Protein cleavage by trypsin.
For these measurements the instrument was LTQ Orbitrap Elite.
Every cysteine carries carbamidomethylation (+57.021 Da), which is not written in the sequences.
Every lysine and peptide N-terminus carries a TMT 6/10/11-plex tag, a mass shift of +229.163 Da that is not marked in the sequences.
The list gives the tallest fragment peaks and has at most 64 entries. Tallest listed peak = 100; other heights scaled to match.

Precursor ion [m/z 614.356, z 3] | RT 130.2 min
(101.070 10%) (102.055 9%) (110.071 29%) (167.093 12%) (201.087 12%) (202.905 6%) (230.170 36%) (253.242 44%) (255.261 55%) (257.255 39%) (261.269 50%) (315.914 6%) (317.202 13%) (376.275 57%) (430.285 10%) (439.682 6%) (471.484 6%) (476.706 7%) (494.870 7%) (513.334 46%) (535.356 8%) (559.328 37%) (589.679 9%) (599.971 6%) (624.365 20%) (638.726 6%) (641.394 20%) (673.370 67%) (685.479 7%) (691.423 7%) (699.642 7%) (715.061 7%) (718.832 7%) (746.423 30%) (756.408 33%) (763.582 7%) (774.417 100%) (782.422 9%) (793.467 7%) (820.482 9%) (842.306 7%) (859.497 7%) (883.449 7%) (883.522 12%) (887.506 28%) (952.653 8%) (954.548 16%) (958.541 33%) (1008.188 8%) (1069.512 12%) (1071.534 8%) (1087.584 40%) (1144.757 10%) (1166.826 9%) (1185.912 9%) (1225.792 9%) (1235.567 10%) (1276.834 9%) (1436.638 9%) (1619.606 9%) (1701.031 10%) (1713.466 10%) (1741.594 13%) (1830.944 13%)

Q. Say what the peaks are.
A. 101.07 -> immonium Q | 102.06 -> immonium E | 110.07 -> immonium H | 201.09 -> int. AE | 230.17 -> whole tag | 317.20 -> b1 | 376.28 -> y1 | 430.29 -> b2 | 513.33 -> y2 | 559.33 -> b3 | 624.37 -> y3-NH3 | 641.39 -> y3 | 673.37 -> b4 | 746.42 -> a5 | 756.41 -> b5-H2O | 774.42 -> b5 | 883.52 -> y5 | 887.51 -> b6 | 954.55 -> y6 | 958.54 -> b7 | 1087.58 -> b8

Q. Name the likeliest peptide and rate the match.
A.
1. SLENTIAELQHK	0.99

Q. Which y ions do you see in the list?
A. y1, y2, y3, y5 and y6.

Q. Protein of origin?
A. Myosin heavy chain 6/7 (MGAL_10B051510, A0A8B6GIC2), residues 1253 to 1264 (not unique: other genes encoding it, 2).

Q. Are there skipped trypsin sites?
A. None.